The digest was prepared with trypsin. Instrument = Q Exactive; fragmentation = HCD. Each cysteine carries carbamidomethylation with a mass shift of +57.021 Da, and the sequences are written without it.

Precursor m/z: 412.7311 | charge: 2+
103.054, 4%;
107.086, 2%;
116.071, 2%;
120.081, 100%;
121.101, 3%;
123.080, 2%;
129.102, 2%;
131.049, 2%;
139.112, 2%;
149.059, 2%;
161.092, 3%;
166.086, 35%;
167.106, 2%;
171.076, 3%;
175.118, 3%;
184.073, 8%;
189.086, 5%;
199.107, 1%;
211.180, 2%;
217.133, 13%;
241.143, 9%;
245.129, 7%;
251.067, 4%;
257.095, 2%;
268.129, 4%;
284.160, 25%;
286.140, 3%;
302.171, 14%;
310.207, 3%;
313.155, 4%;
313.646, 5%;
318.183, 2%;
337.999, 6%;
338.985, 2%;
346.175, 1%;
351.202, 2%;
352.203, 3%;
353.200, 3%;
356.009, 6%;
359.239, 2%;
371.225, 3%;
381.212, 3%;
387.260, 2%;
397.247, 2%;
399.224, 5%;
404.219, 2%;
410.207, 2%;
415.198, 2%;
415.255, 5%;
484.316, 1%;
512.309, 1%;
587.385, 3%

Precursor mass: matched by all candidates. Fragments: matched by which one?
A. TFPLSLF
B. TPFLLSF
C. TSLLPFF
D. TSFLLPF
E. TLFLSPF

Answer: C (TSLLPFF). Looking at matched b and y ions, we get 2 for A, 3 for B, 7 for C, 2 for D and 1 for E.

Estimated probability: 0.95
Peak labels: 120.081 (imm. F), 161.092 (a(2)), 166.086 (y(1)), 171.076 (b(2)-H2O), 189.086 (b(2)), 217.133 (internal PF-CO), 245.129 (internal PF), 284.160 (b(3)-H2O), 302.171 (b(3)), 313.155 (y(2)), 387.260 (a(4)), 397.247 (b(4)-H2O), 404.219 (precursor-NH3++), 410.207 (y(3)), 415.255 (b(4)), 484.316 (a(5)), 512.309 (b(5))